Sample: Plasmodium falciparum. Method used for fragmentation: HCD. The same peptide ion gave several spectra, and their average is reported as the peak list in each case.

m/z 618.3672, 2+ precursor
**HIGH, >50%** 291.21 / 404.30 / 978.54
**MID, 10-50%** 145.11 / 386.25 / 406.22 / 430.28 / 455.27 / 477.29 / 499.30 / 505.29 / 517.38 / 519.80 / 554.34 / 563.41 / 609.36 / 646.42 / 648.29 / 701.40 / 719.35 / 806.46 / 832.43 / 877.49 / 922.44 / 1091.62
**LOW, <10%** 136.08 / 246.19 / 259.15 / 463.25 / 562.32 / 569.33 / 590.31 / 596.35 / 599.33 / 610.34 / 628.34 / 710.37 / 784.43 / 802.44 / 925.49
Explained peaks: 291.21 = y(1) | 404.30 = y(2) | 978.54 = y(7) | 517.38 = y(3) | 609.36 = precursor-H2O++ | 719.35 = b(5) | 806.46 = y(5) | 877.49 = y(6) | 646.42 = y(4) | 145.11 = intact tag | 832.43 = b(6) | 430.28 = b(3) | 590.31 = b(4) | 562.32 = a(4)
Sequence: (itraq4)-ITAC(cam)ELLK(itraq4)
Estimated confidence: 99%
Elemental formula: C49[13C]6H98N12[15N]2O15S
Monoisotopic mass: 1234.7199 Da
Explained intensity: 61%